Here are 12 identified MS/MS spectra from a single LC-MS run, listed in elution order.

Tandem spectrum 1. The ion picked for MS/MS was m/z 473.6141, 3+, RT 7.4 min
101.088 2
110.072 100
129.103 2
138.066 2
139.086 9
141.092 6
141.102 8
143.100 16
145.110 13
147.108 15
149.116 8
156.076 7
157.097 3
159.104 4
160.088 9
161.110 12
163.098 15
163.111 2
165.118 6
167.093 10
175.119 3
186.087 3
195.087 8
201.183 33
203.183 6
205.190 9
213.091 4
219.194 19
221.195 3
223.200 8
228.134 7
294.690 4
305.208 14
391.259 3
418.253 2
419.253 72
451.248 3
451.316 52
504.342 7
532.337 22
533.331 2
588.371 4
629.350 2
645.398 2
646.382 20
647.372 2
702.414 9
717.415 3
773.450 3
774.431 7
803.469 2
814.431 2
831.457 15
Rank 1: [iTRAQ8plex]-NINAGGHK[iTRAQ8plex] (99%)
Modifications: an iTRAQ 8-plex tag on the N-terminus and an iTRAQ 8-plex tag on K8 | Formula: C47[13C]14H103N19[15N]2O17 | Calculated monoisotopic mass: 1417.8251 Da | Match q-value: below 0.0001 | Residues the ladder does not order: none
Explained peaks: 110.072 [immonium H], 167.093 [internal-GH-CO], 186.087 [internal-NA], 195.087 [internal-GH], 228.134 [internal-IN], 294.690 [y2 2+], 391.259 [a1], 419.253 [b1], 451.316 [y1], 504.342 [a2], 532.337 [b2], 588.371 [y2], 629.350 [b3-NH3], 645.398 [y3], 646.382 [b3], 702.414 [y4], 717.415 [b4], 773.450 [y5], 774.431 [b5], 814.431 [b6-NH3], 831.457 [b6]

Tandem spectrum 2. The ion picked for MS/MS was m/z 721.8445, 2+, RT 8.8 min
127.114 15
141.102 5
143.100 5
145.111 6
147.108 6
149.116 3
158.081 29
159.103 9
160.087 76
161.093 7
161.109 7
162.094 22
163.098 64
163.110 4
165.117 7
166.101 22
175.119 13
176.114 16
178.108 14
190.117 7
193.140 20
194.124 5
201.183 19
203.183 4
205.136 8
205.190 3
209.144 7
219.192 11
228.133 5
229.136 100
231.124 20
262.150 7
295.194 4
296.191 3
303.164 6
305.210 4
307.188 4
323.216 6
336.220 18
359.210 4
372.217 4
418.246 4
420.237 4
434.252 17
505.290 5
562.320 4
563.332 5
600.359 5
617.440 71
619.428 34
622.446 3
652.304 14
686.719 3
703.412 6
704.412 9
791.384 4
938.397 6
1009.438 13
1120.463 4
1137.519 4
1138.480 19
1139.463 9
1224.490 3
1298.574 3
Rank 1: [iTRAQ8plex]-EAGGGDSMTASR (90%)
Modifications: an iTRAQ 8-plex tag on the N-terminus | Formula: C49[13C]7H95N18[15N]O23S | Calculated monoisotopic mass: 1441.6774 Da | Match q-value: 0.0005 | Protein's organism: Acanthochromis polyacanthus | Residues the ladder does not order: G4-D6, S7-M8, T9-A10
Explained peaks: 175.119 [y1], 262.150 [y2], 305.210 [whole tag], 434.252 [b1], 505.290 [b2], 562.320 [b3], 652.304 [y6], 791.384 [b6], 938.397 [y10], 1009.438 [b8]

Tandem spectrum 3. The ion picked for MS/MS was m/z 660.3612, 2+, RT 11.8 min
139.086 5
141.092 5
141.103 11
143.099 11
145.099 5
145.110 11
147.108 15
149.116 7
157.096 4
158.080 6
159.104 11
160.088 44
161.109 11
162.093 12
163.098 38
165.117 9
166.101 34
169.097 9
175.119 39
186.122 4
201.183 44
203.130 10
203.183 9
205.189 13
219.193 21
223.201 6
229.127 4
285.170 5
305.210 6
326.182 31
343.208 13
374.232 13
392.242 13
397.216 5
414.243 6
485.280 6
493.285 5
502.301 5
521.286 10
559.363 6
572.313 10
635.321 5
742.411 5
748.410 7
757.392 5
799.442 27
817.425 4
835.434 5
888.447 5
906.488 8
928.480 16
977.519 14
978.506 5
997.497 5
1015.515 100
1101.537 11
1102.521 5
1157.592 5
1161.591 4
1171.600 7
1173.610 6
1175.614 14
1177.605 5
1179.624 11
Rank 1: [iTRAQ8plex]-SEGGLSAAPAR (99%)
Modifications: an iTRAQ 8-plex tag on the N-terminus | Formula: C48[13C]7H94N17[15N]O19 | Calculated monoisotopic mass: 1318.7148 Da | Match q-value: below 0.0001 | Protein's organism: Acanthochromis polyacanthus | Residues the ladder does not order: P9-A10
Explained peaks: 175.119 [y1], 229.127 [y2-NH3], 305.210 [whole tag], 326.182 [y3-NH3], 343.208 [y3], 392.242 [b1], 397.216 [y4-NH3], 414.243 [y4], 485.280 [y5], 493.285 [a2], 521.286 [b2], 572.313 [y6], 635.321 [b4], 742.411 [y8], 748.410 [b5], 799.442 [y9], 817.425 [b6-H2O], 835.434 [b6], 906.488 [b7], 928.480 [y10], 977.519 [b8]

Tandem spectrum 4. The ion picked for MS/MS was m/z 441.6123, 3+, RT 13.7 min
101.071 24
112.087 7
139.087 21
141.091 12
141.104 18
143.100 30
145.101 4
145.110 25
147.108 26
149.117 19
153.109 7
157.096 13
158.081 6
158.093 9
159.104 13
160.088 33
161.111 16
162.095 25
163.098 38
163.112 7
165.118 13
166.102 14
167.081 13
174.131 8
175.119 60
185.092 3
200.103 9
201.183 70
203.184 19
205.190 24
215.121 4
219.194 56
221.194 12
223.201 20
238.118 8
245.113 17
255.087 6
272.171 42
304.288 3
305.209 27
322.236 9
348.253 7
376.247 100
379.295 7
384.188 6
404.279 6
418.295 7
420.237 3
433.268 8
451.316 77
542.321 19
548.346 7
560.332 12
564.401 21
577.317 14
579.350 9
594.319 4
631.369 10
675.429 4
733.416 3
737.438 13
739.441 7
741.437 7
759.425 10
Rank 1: [iTRAQ8plex]-APSAQLK[iTRAQ8plex] (98%)
Modifications: an iTRAQ 8-plex tag on the N-terminus and an iTRAQ 8-plex tag on K7 | Formula: C45[13C]14H103N15[15N]2O16 | Calculated monoisotopic mass: 1321.8179 Da | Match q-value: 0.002 | Protein's organism: Acanthochromis polyacanthus | Residues the ladder does not order: P2-S3
Explained peaks: 101.071 [immonium Q], 305.209 [whole tag], 348.253 [a1], 376.247 [b1], 384.188 [internal-PSAQ], 451.316 [y1], 542.321 [b3-H2O], 560.332 [b3], 564.401 [y2], 631.369 [b4], 675.429 [y3-NH3], 759.425 [b5]

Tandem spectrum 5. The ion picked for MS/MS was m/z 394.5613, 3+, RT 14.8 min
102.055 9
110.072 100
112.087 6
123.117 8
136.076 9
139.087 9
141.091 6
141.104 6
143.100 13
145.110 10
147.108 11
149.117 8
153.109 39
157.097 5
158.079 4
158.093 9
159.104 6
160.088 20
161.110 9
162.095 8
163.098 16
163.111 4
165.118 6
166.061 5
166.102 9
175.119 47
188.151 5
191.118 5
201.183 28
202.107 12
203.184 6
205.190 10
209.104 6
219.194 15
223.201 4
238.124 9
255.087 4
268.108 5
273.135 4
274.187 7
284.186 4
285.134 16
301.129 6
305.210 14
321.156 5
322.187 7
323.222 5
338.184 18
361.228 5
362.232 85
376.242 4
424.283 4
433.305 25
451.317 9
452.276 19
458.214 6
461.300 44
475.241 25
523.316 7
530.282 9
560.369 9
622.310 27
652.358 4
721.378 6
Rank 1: [iTRAQ8plex]-GVVFHYR (99%)
Modifications: an iTRAQ 8-plex tag on the N-terminus | Formula: C49[13C]7H84N15[15N]O12 | Calculated monoisotopic mass: 1180.6660 Da | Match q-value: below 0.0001 | Residues the ladder does not order: none
Explained peaks: 110.072 [immonium H], 112.087 [immonium R-NH3], 136.076 [immonium Y], 158.093 [y1-NH3], 175.119 [y1], 238.124 [y3 2+], 273.135 [internal-HY-CO], 285.134 [internal-FH], 301.129 [internal-HY], 305.210 [whole tag], 321.156 [y2-NH3], 338.184 [y2], 362.232 [b1], 433.305 [a2], 458.214 [y3-NH3], 461.300 [b2], 475.241 [y3], 560.369 [b3], 622.310 [y4], 721.378 [y5]

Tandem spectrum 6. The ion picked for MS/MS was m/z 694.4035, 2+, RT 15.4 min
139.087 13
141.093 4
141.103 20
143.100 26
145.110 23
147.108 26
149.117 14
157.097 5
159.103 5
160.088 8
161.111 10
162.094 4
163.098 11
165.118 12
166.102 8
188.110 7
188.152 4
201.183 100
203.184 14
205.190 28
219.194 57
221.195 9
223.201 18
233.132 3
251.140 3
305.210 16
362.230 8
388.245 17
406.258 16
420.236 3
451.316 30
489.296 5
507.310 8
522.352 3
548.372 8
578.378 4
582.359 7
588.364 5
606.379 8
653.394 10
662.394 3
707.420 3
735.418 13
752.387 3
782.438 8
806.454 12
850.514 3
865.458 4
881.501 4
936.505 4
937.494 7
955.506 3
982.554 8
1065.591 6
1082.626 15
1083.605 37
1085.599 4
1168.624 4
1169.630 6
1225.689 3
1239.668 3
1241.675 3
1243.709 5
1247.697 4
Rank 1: [iTRAQ8plex]-TTVEAMK[iTRAQ8plex] (99%)
Modifications: an iTRAQ 8-plex tag on the N-terminus and an iTRAQ 8-plex tag on K7 | Formula: C46[13C]14H106N14[15N]2O18S | Calculated monoisotopic mass: 1386.8002 Da | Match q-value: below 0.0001 | Residues the ladder does not order: none
Explained peaks: 305.210 [whole tag], 406.258 [b1], 451.316 [y1], 489.296 [b2-H2O], 507.310 [b2], 578.378 [a3], 582.359 [y2], 588.364 [b3-H2O], 606.379 [b3], 653.394 [y3], 707.420 [a4], 735.418 [b4], 782.438 [y4], 806.454 [b5], 881.501 [y5], 937.494 [b6], 982.554 [y6]

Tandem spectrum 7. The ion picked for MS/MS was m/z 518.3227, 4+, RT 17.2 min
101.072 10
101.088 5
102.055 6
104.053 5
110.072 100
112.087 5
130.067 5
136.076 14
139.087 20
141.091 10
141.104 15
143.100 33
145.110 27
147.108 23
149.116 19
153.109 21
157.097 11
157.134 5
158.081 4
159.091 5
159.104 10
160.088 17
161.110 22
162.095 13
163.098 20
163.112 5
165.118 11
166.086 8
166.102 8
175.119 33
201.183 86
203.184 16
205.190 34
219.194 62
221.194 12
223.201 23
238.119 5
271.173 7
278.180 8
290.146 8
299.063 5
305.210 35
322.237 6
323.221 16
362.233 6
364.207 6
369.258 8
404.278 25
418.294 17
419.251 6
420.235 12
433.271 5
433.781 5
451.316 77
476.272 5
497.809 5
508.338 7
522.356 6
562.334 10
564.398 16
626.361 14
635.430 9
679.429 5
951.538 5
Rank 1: [iTRAQ8plex]-K[iTRAQ8plex]EQEQLAALK[iTRAQ8plex] (90%)
Modifications: an iTRAQ 8-plex tag on the N-terminus, an iTRAQ 8-plex tag on K1 and an iTRAQ 8-plex tag on K10 | Formula: C71[13C]21H160N23[15N]3O26 | Calculated monoisotopic mass: 2069.2613 Da | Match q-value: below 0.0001 | Protein's organism: Acanthochromis polyacanthus | Residues the ladder does not order: L6-A7
Explained peaks: 101.072 [immonium Q], 102.055 [immonium E], 305.210 [whole tag], 369.258 [b1 2+], 433.781 [b2 2+], 451.316 [y1], 497.809 [b3 2+], 562.334 [b4 2+], 564.398 [y2], 626.361 [b5 2+], 635.430 [y3]

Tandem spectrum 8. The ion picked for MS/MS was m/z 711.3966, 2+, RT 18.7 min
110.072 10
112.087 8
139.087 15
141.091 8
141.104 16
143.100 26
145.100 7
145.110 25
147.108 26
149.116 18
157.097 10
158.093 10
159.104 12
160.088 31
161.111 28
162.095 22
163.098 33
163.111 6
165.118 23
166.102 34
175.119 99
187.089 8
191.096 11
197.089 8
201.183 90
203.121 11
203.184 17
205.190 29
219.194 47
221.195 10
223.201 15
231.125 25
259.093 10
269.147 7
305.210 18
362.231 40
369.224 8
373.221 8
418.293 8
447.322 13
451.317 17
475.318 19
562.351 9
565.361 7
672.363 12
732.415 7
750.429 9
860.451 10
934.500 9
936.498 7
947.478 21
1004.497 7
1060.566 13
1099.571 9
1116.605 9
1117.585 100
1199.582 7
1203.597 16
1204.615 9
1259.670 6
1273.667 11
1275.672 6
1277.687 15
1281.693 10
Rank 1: [iTRAQ8plex]-GLSTSPLATDR (99%)
Modifications: an iTRAQ 8-plex tag on the N-terminus | Formula: C53[13C]7H104N17[15N]O21 | Calculated monoisotopic mass: 1420.7829 Da | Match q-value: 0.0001 | Residues the ladder does not order: T4-S5, P6-D10
Explained peaks: 112.087 [immonium R-NH3], 158.093 [y1-NH3], 175.119 [y1], 305.210 [whole tag], 362.231 [b1], 447.322 [a2], 475.318 [b2], 562.351 [b3], 672.363 [y6], 732.415 [b5-H2O], 750.429 [b5], 860.451 [y8], 947.478 [y9], 1060.566 [y10]

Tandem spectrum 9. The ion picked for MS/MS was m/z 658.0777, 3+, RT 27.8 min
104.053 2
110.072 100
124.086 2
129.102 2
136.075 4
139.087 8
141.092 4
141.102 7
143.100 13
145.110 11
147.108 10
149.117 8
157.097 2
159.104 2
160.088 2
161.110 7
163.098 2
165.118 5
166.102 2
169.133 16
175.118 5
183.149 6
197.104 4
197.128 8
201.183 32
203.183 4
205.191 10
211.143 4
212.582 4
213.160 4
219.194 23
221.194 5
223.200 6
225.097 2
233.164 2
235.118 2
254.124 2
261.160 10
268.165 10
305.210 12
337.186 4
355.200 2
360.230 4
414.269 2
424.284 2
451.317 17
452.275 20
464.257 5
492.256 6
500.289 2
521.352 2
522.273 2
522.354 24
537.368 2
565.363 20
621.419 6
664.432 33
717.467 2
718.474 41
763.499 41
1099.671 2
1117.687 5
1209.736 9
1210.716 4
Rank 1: [iTRAQ8plex]-FLVVPLGSHPVAK[iTRAQ8plex] (99%)
Modifications: an iTRAQ 8-plex tag on the N-terminus and an iTRAQ 8-plex tag on K13 | Formula: C80[13C]14H154N22[15N]2O21 | Calculated monoisotopic mass: 1971.2131 Da | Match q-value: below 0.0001 | Protein's organism: Acanthochromis polyacanthus | Residues the ladder does not order: P5-S8
Explained peaks: 110.072 [immonium H], 169.133 [internal-VP-CO], 183.149 [internal-PL-CO], 197.104 [internal-SH-CO], 197.128 [internal-VP], 211.143 [internal-PL], 213.160 [internal-LV], 225.097 [internal-SH], 235.118 [internal-HP], 268.165 [internal-PLG], 305.210 [whole tag], 424.284 [a1], 451.317 [y1], 452.275 [b1], 492.256 [internal-PLGSH], 522.354 [y2], 537.368 [a2], 565.363 [b2], 621.419 [y3], 664.432 [b3], 718.474 [y4], 763.499 [b4], 1099.671 [b8-H2O], 1117.687 [b8]

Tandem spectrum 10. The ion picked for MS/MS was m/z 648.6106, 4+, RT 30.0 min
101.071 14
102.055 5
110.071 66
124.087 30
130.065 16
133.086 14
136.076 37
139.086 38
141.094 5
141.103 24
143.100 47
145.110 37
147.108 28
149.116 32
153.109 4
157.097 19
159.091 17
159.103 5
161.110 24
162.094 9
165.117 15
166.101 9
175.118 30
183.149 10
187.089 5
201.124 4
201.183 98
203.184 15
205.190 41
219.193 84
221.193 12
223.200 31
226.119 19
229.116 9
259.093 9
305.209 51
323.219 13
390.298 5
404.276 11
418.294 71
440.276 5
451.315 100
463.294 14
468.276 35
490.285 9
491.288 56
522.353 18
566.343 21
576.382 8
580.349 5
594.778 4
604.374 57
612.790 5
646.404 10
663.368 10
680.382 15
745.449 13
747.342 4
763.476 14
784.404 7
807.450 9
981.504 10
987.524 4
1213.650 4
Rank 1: [iTRAQ8plex]-WLPQQNAAHFLLSTNDK[iTRAQ8plex] (90%)
Modifications: an iTRAQ 8-plex tag on the N-terminus and an iTRAQ 8-plex tag on K17 | Formula: C104[13C]14H183N31[15N]2O32 | Calculated monoisotopic mass: 2590.4117 Da | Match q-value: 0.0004 | Residues the ladder does not order: P3-A8, H9-T14
Explained peaks: 101.071 [immonium Q], 110.071 [immonium H], 159.091 [immonium W], 305.209 [whole tag], 451.315 [y1], 463.294 [a1], 491.288 [b1], 566.343 [y2], 576.382 [a2], 604.374 [b2], 663.368 [y3-NH3], 680.382 [y3], 1213.650 [b8]

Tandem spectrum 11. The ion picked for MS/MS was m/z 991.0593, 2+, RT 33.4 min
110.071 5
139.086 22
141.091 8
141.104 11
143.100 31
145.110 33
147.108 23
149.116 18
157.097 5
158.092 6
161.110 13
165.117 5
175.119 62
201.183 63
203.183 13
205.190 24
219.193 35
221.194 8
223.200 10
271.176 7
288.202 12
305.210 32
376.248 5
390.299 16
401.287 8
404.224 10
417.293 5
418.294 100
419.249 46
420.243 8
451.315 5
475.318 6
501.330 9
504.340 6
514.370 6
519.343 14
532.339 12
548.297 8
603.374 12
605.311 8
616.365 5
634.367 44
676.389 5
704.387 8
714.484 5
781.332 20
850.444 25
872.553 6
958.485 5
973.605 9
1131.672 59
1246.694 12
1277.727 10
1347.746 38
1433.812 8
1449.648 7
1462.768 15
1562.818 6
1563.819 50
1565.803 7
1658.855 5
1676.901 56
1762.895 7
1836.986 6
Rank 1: [iTRAQ8plex]-NEGVGGIYTGLSAGLLR (90%)
Modifications: an iTRAQ 8-plex tag on the N-terminus | Formula: C80[13C]7H145N24[15N]O27 | Calculated monoisotopic mass: 1980.0947 Da | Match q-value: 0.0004 | Protein's organism: Acanthochromis polyacanthus | Residues the ladder does not order: G5-G14
Explained peaks: 158.092 [y1-NH3], 175.119 [y1], 271.176 [y2-NH3], 288.202 [y2], 305.210 [whole tag], 401.287 [y3], 419.249 [b1], 548.297 [b2], 605.311 [b3], 676.389 [a4], 704.387 [b4], 1277.727 [y13], 1433.812 [y15], 1562.818 [b14-H2O], 1676.901 [b15-NH3]

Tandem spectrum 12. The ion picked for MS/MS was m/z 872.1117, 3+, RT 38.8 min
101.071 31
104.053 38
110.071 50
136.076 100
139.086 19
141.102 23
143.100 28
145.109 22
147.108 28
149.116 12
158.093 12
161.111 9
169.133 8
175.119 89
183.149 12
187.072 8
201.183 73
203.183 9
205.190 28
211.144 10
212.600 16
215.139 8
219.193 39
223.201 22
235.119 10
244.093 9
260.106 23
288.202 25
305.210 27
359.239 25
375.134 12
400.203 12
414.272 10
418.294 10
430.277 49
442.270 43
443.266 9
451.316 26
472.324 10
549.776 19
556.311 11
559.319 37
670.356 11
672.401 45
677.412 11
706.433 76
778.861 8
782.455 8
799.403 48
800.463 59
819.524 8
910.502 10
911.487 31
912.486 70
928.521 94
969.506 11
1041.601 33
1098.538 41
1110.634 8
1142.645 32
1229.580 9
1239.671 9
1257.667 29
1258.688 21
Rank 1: [iTRAQ8plex]-HNNEIGEMQDTIQQLEAALR (99%)
Modifications: an iTRAQ 8-plex tag on the N-terminus | Formula: C102[13C]7H180N33[15N]O38S | Calculated monoisotopic mass: 2613.3124 Da | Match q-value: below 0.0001 | Protein's organism: Acanthochromis polyacanthus | Residues the ladder does not order: none
Explained peaks: 101.071 [immonium Q], 104.053 [immonium M], 110.071 [immonium H], 158.093 [y1-NH3], 175.119 [y1], 187.072 [internal-GE], 215.139 [internal-TI], 244.093 [internal-NE], 260.106 [internal-MQ], 288.202 [y2], 305.210 [whole tag], 359.239 [y3], 375.134 [internal-MQD], 400.203 [b4 2+], 414.272 [a1], 430.277 [y4], 442.270 [b1], 549.776 [b7 2+], 556.311 [b2], 559.319 [y5], 670.356 [b3], 672.401 [y6], 778.861 [b11-NH3 2+], 782.455 [y7-H2O], 799.403 [b4], 800.463 [y7], 910.502 [y8-H2O], 911.487 [y8-NH3], 912.486 [b5], 928.521 [y8], 969.506 [b6], 1041.601 [y9], 1098.538 [b7], 1142.645 [y10], 1229.580 [b8], 1239.671 [y11-H2O], 1257.667 [y11]

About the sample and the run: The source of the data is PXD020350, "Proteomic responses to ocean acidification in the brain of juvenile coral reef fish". Source organism: Acanthochromis polyacanthus. Enzymatic digestion was performed using trypsin. Measurements were performed with Q Exactive HF as the instrument.